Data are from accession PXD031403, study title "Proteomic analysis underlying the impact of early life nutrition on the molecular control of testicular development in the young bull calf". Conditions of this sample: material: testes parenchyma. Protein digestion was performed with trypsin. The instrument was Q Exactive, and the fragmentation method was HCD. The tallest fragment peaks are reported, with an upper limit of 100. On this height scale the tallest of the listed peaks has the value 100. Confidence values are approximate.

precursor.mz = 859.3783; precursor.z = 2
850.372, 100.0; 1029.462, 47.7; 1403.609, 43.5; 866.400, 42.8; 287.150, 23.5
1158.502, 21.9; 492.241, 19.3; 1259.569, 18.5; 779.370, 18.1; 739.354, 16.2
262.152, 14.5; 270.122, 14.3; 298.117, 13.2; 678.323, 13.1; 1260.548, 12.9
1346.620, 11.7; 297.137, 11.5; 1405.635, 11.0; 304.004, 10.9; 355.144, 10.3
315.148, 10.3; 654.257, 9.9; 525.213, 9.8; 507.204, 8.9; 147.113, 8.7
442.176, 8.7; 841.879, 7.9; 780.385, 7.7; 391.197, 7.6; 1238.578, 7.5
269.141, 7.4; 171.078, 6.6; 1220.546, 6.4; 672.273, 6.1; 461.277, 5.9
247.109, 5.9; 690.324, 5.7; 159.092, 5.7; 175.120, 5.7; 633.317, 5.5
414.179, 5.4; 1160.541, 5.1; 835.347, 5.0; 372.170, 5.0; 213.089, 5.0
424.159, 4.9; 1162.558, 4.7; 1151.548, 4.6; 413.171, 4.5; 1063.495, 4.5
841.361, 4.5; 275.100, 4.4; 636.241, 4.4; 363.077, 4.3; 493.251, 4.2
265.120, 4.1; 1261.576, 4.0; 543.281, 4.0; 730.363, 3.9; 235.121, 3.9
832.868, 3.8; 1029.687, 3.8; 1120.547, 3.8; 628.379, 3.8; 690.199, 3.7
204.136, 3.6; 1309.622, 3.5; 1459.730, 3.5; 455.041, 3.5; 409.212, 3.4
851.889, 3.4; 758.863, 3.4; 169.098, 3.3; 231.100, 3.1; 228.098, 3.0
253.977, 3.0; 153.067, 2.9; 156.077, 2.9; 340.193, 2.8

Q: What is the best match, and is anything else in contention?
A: QWGSTEYSTWTESR - 99%

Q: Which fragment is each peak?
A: 159.092 imm(W), 175.120 y1+, 213.089 internal-TE-H2O, 231.100 internal-TE, 262.152 y2+, 287.150 a2+, 297.137 b2-H2O+, 298.117 b2-NH3+, 315.148 b2+, 355.144 b3-NH3+, 372.170 b3+, 391.197 y3+, 442.176 b4-NH3+, 492.241 y4+, 672.273 b6-NH3+, 678.323 y5+, 779.370 y6+, 850.372 precursor-H2O++, 866.400 y7+, 1029.462 y8+, 1158.502 y9+, 1259.569 y10+, 1403.609 y12+